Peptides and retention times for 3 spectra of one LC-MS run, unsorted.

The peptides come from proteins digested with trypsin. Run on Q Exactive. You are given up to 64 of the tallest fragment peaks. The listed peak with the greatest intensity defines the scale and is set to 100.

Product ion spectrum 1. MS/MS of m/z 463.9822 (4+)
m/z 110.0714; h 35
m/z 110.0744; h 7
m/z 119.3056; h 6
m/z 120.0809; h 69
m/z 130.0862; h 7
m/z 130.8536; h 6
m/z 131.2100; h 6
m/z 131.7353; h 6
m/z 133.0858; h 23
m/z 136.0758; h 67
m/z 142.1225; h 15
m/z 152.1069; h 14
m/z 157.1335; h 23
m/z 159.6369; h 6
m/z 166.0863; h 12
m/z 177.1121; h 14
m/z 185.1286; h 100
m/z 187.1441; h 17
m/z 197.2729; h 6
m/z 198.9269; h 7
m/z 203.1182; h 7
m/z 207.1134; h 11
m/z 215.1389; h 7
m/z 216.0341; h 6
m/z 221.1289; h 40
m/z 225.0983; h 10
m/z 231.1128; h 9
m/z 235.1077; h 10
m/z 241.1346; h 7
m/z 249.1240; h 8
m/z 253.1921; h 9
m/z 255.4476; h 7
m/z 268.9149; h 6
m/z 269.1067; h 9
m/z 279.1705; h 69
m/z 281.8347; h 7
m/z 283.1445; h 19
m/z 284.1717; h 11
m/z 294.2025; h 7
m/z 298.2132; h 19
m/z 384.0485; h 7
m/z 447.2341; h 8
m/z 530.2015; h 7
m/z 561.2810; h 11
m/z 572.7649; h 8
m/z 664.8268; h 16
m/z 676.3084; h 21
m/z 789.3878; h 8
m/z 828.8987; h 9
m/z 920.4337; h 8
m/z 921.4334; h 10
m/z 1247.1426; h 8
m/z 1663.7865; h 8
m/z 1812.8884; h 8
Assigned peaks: 284.1717 [y2] | 447.2341 [y3] | 561.2810 [y4] | 676.3084 [y5] | 789.3878 [y6] | 920.4337 [y7] | 572.7649 [y9^2] | 664.8268 [y11^2] | 215.1389 [b2] | 130.0862 [y1-NH3] | 187.1441 [a2] | 530.2015 [N[Deamidated]NYH internal] | 110.0714 [imm. H] | 120.0809 [imm. F] | 136.0758 [imm. Y]
Suggested sequence: LTFYALSHMIN[Deamidated]NYHK
Certainty: 90%
Lower-ranked matches: LTFYALSHMINN[Deamidated]YHK (confidence 5%)
The fragments leave the site open.
RT (min): 36.3

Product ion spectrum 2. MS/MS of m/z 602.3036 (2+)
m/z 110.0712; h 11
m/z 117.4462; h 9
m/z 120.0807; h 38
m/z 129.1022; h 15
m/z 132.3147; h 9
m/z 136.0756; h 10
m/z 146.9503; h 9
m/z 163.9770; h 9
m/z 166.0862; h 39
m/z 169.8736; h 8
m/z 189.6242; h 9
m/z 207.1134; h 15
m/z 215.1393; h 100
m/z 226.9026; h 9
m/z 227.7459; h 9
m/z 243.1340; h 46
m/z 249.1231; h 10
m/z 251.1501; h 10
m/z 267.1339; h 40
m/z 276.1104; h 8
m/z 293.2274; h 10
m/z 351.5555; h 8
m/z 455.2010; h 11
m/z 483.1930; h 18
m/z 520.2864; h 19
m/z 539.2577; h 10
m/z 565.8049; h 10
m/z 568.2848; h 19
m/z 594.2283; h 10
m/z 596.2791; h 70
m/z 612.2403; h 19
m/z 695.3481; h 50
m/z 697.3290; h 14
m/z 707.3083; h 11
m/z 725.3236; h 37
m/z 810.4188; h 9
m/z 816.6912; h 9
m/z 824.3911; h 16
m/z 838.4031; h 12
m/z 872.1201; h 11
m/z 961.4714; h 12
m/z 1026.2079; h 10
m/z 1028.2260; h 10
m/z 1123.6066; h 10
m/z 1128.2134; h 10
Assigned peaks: 166.0862 [y1] | 267.1339 [y2] | 961.4714 [y9] | 243.1340 [b2] | 725.3236 [b7] | 838.4031 [b8] | 249.1231 [y2-H2O] | 707.3083 [b7-H2O] | 215.1393 [a2] | 697.3290 [a7] | 251.1501 [HL internal] | 110.0712 [imm. H] | 120.0807 [imm. F]
Suggested sequence: IEGSSNHLVTF
Certainty: 99%
RT (min): 26.8

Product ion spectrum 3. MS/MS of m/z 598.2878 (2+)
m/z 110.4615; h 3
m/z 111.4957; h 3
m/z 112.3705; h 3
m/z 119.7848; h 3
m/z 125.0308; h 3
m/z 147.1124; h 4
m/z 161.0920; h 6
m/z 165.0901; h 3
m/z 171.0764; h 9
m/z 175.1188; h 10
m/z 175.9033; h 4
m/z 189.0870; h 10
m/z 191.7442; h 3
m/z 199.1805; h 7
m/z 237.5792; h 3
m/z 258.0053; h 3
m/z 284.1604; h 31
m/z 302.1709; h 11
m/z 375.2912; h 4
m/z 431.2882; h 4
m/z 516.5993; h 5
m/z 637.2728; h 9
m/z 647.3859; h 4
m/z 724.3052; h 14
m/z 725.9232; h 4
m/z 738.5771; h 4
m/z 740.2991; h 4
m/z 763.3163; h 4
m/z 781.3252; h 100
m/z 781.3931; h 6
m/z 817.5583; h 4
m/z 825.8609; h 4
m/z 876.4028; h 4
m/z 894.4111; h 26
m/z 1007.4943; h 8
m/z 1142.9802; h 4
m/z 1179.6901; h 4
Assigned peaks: 175.1188 [y1] | 637.2728 [y5] | 724.3052 [y6] | 781.3252 [y7] | 894.4111 [y8] | 1007.4943 [y9] | 189.0870 [b2] | 302.1709 [b3] | 763.3163 [y7-H2O] | 876.4028 [y8-H2O] | 171.0764 [b2-H2O] | 284.1604 [b3-H2O] | 161.0920 [a2]
Suggested sequence: STLIGSSQSC[Carbamidomethyl]R
Certainty: 99%
RT (min): 11.8